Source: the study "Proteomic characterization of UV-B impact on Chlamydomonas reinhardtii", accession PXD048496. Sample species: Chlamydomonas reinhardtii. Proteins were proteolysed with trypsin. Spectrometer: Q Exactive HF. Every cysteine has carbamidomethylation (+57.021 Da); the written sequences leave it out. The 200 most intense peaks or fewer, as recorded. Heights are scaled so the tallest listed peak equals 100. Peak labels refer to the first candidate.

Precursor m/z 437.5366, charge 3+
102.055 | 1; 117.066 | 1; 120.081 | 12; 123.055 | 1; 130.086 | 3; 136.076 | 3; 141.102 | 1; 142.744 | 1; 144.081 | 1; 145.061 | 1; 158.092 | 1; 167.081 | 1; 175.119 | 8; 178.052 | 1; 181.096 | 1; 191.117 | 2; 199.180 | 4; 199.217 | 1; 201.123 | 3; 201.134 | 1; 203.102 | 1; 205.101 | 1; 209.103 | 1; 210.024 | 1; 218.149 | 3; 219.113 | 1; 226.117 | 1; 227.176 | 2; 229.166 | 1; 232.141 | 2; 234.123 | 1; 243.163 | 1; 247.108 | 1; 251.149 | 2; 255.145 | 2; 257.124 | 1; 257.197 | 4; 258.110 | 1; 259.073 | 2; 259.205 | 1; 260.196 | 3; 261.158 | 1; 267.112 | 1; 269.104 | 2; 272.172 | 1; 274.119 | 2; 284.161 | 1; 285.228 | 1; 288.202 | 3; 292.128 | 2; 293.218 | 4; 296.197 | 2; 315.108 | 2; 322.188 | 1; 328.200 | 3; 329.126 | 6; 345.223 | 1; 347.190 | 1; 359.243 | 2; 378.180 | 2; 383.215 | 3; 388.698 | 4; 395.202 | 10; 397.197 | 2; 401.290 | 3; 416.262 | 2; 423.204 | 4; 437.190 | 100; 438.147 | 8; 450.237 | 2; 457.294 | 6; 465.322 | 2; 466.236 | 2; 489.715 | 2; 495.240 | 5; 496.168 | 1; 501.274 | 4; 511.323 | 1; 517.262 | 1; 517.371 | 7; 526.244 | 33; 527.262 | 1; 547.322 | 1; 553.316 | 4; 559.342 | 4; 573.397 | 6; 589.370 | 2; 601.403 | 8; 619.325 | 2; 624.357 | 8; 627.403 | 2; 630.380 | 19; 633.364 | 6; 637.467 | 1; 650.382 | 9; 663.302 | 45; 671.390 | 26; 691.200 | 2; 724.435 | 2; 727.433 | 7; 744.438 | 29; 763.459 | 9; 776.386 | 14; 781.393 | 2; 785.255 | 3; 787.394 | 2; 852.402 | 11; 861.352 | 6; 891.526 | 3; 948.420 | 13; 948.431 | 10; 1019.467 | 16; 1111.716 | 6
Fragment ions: y1 +R (175.119), y2 +G (232.141), y3 +Y (395.202), y4 +M (526.244), y5 +H (663.302), y6 +L (776.386), y6²⁺ (388.698), y8 +GD (948.431), y9 +A (1019.467), b2 +GS (145.061), b3 +F (292.128), y1-NH3 (158.092), y3-NH3 (378.180), b3-H2O (274.119), a2 (117.066), Imm-F (120.081), Imm-Y (136.076)
Possible peptides:
  GSFAGDLHMYGR: near certain
Calculated mass: 1309.5874 Da; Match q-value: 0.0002; Order not fixed by the main ion series: G1-S2, G5-D6